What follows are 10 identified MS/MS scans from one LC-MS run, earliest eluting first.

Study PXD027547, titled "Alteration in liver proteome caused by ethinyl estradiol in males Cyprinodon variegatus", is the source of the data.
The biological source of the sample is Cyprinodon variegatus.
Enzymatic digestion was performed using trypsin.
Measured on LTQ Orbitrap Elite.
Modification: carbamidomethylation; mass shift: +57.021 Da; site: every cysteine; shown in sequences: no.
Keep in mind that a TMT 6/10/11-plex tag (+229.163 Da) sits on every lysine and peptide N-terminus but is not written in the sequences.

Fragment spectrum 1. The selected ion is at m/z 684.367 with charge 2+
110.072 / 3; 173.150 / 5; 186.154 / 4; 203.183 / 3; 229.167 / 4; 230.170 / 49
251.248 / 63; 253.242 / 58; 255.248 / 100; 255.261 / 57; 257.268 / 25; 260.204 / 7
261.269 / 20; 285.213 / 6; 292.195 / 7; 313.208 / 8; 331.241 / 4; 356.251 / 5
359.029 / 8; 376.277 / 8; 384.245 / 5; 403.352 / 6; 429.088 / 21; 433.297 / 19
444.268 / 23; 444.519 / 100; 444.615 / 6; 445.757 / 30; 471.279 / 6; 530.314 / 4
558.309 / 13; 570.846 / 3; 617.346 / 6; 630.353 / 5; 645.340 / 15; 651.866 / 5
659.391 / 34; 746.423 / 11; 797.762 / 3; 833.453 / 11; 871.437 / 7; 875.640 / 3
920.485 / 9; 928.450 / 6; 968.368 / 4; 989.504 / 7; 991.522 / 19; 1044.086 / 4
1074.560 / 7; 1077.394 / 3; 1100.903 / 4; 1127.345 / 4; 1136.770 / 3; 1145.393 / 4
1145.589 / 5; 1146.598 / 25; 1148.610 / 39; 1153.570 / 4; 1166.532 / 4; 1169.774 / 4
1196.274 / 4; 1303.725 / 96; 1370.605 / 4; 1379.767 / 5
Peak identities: 376.28 -> y1; 433.30 -> y2; 659.39 -> y4; 746.42 -> y5; 833.45 -> y6; 920.49 -> y7; 991.52 -> y8; 384.25 -> b2-CH4SO; 471.28 -> b3-CH4SO; 558.31 -> b4-CH4SO; 645.34 -> b5-CH4SO; 871.44 -> b7-CH4SO; 928.45 -> b8-CH4SO; 230.17 -> intact tag
What it could be:
  M(ox)ASSSPEGK (0.90)

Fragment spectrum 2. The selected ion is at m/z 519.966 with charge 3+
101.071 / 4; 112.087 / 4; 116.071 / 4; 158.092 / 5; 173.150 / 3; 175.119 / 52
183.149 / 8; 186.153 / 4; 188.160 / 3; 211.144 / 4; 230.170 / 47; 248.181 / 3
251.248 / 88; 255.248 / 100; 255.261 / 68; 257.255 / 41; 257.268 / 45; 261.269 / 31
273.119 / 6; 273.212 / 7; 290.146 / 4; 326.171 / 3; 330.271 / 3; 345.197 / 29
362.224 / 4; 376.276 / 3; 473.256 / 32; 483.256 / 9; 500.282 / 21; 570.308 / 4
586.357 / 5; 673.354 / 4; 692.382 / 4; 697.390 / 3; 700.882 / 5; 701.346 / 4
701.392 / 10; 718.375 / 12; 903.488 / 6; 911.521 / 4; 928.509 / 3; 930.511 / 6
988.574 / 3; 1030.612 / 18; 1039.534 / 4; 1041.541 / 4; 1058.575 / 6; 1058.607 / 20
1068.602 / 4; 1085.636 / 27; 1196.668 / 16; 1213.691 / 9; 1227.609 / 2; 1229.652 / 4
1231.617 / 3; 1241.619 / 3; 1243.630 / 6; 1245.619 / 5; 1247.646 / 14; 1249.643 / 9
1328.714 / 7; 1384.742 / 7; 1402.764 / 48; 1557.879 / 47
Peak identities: 175.12 -> y1; 290.15 -> y2; 500.28 -> y4; 988.57 -> y6; 1085.64 -> y7; 1213.69 -> y8; 345.20 -> b1; 473.26 -> b2; 570.31 -> b3; 701.35 -> b4; 1058.61 -> b5; 692.38 -> b8^2+; 158.09 -> y1-NH3; 273.12 -> y2-NH3; 483.26 -> y4-NH3; 1068.60 -> y7-NH3; 1196.67 -> y8-NH3; 673.35 -> a4; 1030.61 -> a5; 1557.88 -> p; 326.17 -> internal-PLD; 586.36 -> internal-PMK; 911.52 -> internal-PMKPLD; 101.07 -> immonium Q; 112.09 -> immonium R-NH3; 230.17 -> intact tag
What it could be:
  DQPMKPLDR (0.99)

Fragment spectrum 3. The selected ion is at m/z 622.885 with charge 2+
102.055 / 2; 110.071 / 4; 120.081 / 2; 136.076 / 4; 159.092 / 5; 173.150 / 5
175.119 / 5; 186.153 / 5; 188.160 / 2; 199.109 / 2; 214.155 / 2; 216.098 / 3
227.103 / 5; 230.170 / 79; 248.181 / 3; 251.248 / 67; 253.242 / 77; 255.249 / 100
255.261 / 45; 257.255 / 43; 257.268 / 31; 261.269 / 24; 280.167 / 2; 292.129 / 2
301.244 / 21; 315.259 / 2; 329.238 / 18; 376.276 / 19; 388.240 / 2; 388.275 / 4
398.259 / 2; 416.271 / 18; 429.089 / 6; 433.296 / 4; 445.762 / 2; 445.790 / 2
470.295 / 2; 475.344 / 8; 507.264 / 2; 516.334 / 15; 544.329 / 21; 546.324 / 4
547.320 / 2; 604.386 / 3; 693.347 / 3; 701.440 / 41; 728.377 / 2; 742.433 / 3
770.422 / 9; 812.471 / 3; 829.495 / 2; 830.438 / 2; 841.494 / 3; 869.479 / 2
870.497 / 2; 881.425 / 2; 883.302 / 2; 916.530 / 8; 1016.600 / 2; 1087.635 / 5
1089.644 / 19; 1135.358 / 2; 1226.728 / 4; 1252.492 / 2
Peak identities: 376.28 -> y1; 475.34 -> y2; 604.39 -> y3; 701.44 -> y4; 829.50 -> y5; 916.53 -> y6; 329.24 -> b1; 416.27 -> b2; 544.33 -> b3; 770.42 -> b5; 812.47 -> y5-NH3; 398.26 -> b2-H2O; 301.24 -> a1; 388.28 -> a2; 516.33 -> a3; 742.43 -> a5; 102.06 -> immonium E; 230.17 -> intact tag
What it could be:
  VSQPEVK (0.99)

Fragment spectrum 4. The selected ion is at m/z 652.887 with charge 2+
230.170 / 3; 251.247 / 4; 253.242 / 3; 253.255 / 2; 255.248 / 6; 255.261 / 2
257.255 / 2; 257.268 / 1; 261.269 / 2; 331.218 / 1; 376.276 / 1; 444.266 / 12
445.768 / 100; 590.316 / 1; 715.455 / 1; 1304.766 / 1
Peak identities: 376.28 -> y1; 715.46 -> y4; 331.22 -> b1; 590.32 -> b3; 1304.77 -> p; 230.17 -> intact tag
What it could be:
  TVCPEIK (0.90)

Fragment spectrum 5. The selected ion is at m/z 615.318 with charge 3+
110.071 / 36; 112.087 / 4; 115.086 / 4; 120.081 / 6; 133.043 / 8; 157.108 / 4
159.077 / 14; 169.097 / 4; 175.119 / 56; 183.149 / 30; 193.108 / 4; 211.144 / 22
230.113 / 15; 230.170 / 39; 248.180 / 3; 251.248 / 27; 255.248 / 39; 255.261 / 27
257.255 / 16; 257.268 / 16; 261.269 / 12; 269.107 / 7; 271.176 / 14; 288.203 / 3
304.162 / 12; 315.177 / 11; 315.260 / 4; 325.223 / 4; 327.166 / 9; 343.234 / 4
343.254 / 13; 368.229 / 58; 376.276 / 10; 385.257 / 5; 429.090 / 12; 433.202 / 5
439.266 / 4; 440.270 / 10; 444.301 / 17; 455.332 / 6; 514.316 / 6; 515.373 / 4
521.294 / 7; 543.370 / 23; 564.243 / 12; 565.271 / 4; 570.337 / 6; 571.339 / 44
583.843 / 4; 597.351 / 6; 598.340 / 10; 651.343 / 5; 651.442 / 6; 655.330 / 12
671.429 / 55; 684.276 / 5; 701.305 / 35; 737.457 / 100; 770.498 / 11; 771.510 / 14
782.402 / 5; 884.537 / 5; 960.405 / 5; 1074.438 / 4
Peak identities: 175.12 -> y1; 304.16 -> y2; 433.20 -> y3; 564.24 -> y4; 701.31 -> y5; 960.41 -> y7; 1074.44 -> y8; 343.25 -> b1; 444.30 -> b2; 543.37 -> b3; 671.43 -> b5; 770.50 -> b6; 884.54 -> b7; 157.11 -> y1-H2O; 684.28 -> y5-NH3; 315.26 -> a1; 515.37 -> a3; 110.07 -> immonium H; 112.09 -> immonium R-NH3; 133.04 -> immonium C(cam); 230.17 -> intact tag
What it could be:
  ITVAGVNCVHMEER (0.99)

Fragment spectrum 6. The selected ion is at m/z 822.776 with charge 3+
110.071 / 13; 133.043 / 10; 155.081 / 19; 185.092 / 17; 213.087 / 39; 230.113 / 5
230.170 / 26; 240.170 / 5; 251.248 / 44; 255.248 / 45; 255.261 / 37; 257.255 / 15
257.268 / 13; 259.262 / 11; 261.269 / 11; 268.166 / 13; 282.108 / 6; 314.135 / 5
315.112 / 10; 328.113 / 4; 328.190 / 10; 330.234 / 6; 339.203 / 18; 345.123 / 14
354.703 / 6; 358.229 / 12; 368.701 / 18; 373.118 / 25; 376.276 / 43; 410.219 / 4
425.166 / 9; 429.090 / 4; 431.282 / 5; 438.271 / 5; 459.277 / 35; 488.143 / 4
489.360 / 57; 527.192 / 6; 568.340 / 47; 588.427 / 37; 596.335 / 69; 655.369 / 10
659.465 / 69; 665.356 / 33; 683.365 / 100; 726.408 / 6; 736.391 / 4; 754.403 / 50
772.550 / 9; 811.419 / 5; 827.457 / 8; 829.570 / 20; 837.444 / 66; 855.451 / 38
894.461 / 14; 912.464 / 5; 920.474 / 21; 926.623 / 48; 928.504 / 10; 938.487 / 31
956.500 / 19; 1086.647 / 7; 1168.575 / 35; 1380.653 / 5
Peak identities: 376.28 -> y1; 489.36 -> y2; 588.43 -> y3; 659.47 -> y4; 330.23 -> y4^2+; 772.55 -> y5; 829.57 -> y6; 926.62 -> y7; 1086.65 -> y8; 358.23 -> b2; 459.28 -> b3; 596.34 -> b4; 683.37 -> b5; 754.40 -> b6; 855.45 -> b7; 956.50 -> b8; 1168.58 -> b10; 1380.65 -> b12; 665.36 -> b5-H2O; 736.39 -> b6-H2O; 368.70 -> b6-H2O^2+; 837.44 -> b7-H2O; 938.49 -> b8-H2O; 431.28 -> a3; 568.34 -> a4; 655.37 -> a5; 726.41 -> a6; 827.46 -> a7; 928.50 -> a8; 155.08 -> internal-PG; 185.09 -> internal-PD-CO; 213.09 -> internal-PD; 268.17 -> internal-PGI; 314.14 -> internal-TPD; 315.11 -> internal-CPG; 328.11 -> internal-DPD; 339.20 -> internal-PGIA; 373.12 -> internal-PDC; 425.17 -> internal-PDPD; 438.27 -> internal-PGIAV; 488.14 -> internal-DPDC; 527.19 -> internal-PDCPG; 110.07 -> immonium H; 133.04 -> immonium C(cam); 230.17 -> intact tag
What it could be:
  GATHSATTPDPDCPGIAVLK (0.99)

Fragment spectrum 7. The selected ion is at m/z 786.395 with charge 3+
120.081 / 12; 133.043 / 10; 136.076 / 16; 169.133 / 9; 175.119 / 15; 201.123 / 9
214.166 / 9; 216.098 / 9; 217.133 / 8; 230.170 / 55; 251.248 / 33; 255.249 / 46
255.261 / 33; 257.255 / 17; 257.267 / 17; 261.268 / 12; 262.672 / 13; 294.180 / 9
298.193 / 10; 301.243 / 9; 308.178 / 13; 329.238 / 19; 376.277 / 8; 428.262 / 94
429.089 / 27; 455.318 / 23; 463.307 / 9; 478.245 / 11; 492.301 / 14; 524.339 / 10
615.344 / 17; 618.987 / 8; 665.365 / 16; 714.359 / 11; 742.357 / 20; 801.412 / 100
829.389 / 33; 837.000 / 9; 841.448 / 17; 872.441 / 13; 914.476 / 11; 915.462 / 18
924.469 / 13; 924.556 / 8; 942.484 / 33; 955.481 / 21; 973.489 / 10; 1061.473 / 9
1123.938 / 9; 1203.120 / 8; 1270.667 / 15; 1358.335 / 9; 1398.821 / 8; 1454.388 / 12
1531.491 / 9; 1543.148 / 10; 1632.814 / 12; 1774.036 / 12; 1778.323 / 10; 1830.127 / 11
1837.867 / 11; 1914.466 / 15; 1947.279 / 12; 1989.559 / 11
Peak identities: 376.28 -> y1; 463.31 -> y2; 665.37 -> y4; 915.46 -> y6; 742.36 -> b4; 829.39 -> b5; 942.48 -> b6; 924.47 -> b6-H2O; 914.48 -> a6; 120.08 -> immonium F; 136.08 -> immonium Y; 230.17 -> intact tag
What it could be:
  YYGESLPFGQASYSDSK (0.90)

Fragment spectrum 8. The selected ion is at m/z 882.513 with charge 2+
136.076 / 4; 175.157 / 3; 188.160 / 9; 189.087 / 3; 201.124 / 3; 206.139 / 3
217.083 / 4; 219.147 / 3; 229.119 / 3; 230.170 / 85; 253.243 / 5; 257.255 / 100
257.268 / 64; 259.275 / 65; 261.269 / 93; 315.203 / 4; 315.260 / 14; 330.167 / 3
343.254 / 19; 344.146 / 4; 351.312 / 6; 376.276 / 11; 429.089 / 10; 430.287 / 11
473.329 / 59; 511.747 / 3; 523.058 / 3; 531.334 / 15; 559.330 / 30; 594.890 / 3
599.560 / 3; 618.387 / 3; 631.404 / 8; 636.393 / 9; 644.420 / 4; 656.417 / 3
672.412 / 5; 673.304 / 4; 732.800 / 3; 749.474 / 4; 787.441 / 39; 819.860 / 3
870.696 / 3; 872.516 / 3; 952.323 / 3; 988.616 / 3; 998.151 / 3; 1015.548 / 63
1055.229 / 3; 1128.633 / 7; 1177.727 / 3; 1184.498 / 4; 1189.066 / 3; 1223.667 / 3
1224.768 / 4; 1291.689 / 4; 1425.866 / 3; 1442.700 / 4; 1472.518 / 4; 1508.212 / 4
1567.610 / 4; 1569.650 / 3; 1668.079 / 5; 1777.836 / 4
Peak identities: 376.28 -> y1; 473.33 -> y2; 636.39 -> y3; 749.47 -> y4; 343.25 -> b1; 430.29 -> b2; 559.33 -> b3; 672.41 -> b4; 787.44 -> b5; 1015.55 -> b7; 1128.63 -> b8; 1291.69 -> b9; 315.26 -> a1; 531.33 -> a3; 644.42 -> a4; 330.17 -> internal-SEI; 344.15 -> internal-DID; 136.08 -> immonium Y; 230.17 -> intact tag
What it could be:
  ISEIDIDLYPK (0.99)

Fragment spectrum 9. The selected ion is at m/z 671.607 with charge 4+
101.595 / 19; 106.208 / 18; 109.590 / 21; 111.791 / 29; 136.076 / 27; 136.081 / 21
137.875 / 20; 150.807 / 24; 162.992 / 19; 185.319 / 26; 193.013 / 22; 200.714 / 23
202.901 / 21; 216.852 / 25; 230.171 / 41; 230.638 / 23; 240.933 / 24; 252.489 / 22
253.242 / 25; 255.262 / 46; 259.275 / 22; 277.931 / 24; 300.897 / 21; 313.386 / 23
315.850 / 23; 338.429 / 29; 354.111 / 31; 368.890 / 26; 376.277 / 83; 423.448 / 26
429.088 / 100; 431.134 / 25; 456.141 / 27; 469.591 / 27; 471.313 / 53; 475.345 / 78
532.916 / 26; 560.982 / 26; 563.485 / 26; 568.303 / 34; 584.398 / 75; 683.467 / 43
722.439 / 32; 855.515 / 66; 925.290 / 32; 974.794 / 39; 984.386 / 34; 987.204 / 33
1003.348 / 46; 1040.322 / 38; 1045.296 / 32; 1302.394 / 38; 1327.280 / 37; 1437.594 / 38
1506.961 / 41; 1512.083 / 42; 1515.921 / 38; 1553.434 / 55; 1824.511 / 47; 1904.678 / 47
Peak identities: 376.28 -> y1; 475.35 -> y2; 471.31 -> b2; 584.40 -> b3; 683.47 -> b4; 855.52 -> b6; 136.08 -> immonium Y; 230.17 -> intact tag
What it could be:
  QILVGDIGETVDDPYGCFVK (0.90)

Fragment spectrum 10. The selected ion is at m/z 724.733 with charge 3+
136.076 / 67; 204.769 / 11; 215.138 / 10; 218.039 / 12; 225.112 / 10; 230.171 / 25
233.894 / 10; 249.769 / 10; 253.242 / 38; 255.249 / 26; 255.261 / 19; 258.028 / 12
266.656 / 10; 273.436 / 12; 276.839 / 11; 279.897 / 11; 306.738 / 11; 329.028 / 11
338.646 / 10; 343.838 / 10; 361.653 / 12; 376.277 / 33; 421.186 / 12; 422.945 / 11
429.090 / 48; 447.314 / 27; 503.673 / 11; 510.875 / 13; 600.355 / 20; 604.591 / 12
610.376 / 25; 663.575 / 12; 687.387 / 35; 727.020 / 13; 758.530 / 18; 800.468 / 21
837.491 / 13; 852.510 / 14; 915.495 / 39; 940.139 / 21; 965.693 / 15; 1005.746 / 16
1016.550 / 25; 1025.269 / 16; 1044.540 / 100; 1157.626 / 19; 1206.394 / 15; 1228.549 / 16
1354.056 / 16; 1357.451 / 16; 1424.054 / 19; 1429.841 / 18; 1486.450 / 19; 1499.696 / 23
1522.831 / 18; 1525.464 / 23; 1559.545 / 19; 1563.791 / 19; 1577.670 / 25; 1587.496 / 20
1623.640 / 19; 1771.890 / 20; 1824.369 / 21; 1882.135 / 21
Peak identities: 376.28 -> y1; 447.31 -> y2; 610.38 -> y3; 852.51 -> y5; 600.36 -> b3; 687.39 -> b4; 800.47 -> b5; 915.50 -> b6; 1044.54 -> b7; 1157.63 -> b8; 1016.55 -> a7; 136.08 -> immonium Y; 230.17 -> intact tag
What it could be:
  QLESIDELYLEYAK (0.99)